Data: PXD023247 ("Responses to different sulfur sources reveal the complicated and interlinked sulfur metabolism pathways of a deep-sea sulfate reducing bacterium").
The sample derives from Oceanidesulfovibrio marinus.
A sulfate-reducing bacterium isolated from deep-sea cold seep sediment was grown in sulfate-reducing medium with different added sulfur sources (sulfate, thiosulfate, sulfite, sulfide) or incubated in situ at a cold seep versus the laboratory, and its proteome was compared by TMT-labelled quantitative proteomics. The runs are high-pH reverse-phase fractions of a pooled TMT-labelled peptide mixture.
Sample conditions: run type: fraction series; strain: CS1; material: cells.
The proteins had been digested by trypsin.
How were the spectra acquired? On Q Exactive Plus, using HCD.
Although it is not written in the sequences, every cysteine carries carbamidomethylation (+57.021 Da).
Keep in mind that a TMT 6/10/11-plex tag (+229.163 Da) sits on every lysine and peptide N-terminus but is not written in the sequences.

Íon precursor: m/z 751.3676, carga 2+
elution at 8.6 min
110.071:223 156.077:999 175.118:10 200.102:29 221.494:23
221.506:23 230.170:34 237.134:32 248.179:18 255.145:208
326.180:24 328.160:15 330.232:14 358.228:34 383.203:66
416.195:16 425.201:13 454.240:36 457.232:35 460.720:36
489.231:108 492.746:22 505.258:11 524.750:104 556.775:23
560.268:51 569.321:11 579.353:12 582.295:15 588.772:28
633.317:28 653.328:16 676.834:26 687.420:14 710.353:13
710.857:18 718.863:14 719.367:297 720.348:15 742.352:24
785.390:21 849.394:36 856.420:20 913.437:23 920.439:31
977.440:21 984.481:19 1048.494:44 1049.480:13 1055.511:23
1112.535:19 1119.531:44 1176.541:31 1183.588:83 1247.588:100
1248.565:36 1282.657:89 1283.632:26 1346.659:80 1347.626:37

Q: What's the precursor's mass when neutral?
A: It is 1500.721 Da, since (m/z − 1.00728) × 2 gives that value.

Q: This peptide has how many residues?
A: Residue count: 13.

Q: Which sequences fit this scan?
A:
1. QM(+15.99)QSEAGAAGAVH [high]

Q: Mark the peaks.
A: Imm-H at 110.071, y1 at 156.077, int(AGA) at 200.102, cleaved tag at 230.170, y2-H2O at 237.134, y2 at 255.145, y3 at 326.180, a1 at 330.232, b1 at 358.228, y4 at 383.203, y5 at 454.240, b2 at 505.258, b3-CH4SO at 569.321, y7 at 582.295, b3 at 633.317, y8 at 653.328, precursor-CH4SO++ at 719.367, b4 at 720.348, precursor-H2O++ at 742.352, b5 at 849.394, b6 at 920.439, b7 at 977.440, b8 at 1048.494, b9 at 1119.531, b10 at 1176.541, b11-CH4SO at 1183.588, b11 at 1247.588, b12-CH4SO at 1282.657, b12 at 1346.659

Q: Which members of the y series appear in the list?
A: y1, y2, y3, y4, y5, y7 and y8.

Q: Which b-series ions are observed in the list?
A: b1, b2, b3, b4, b5, b6, b7, b8, b9, b10, b11 and b12.

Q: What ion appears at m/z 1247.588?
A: m/z 1247.588 is identified as b11, representing the first 11 residues (QMQSEAGAAGA), charge 1+.